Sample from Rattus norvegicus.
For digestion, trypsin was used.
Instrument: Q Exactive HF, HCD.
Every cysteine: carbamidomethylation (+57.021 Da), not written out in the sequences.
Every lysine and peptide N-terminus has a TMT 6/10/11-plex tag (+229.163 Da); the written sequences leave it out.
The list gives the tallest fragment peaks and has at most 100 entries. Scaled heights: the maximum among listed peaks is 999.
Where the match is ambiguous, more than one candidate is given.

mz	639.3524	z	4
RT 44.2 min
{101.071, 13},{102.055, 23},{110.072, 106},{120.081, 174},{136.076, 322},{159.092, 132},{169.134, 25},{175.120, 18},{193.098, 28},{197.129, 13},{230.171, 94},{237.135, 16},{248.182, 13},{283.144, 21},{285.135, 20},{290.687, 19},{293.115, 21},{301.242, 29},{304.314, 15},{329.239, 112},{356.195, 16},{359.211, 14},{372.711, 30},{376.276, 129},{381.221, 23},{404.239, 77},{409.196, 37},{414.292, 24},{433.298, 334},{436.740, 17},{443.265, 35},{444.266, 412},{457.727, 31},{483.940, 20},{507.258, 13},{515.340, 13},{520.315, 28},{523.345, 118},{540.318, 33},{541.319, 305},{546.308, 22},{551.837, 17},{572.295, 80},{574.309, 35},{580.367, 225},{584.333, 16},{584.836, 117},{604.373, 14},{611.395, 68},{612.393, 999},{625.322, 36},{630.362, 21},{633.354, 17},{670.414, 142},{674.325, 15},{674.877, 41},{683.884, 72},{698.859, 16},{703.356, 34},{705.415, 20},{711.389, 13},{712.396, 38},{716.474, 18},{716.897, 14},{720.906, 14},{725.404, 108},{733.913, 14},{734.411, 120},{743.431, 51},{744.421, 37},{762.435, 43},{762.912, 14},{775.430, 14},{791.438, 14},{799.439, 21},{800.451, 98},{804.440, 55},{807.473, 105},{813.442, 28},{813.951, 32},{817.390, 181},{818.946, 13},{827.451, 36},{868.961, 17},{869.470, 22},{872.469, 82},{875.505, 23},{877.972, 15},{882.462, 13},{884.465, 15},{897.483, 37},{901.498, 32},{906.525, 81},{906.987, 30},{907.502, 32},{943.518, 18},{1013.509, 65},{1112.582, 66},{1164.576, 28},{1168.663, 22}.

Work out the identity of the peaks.
376.276 y1 +K, 433.298 y2 +G, 580.367 y3 +F, 290.687 y3(2+), 743.431 y4 +Y, 800.451 y5 +G, 901.498 y6 +T, 359.211 b1 +E, 716.474 b2 +K, 520.315 b5(2+) +PPE, 1168.663 b6 +E, 584.836 b6(2+), 633.354 b7(2+) +P, 683.884 b8(2+) +T, 734.411 b9(2+) +T, 827.451 b10(2+) +W, 877.972 b11(2+) +T, 884.465 y6-NH3, 674.877 b8-H2O(2+), 725.404 b9-H2O(2+), 818.946 b10-NH3(2+), 868.961 b11-H2O(2+), 869.470 b11-NH3(2+), 897.483 b12-H2O(2+), 102.055 Imm-E, 120.081 Imm-F, 136.076 Imm-Y, 159.092 Imm-W, 230.171 cleaved tag

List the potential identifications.
EKPPEEPTTWTGYFGK
P(correct): 99%
Other possibilities: nothing close

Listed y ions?
y1, y2, y3, y4, y5 and y6.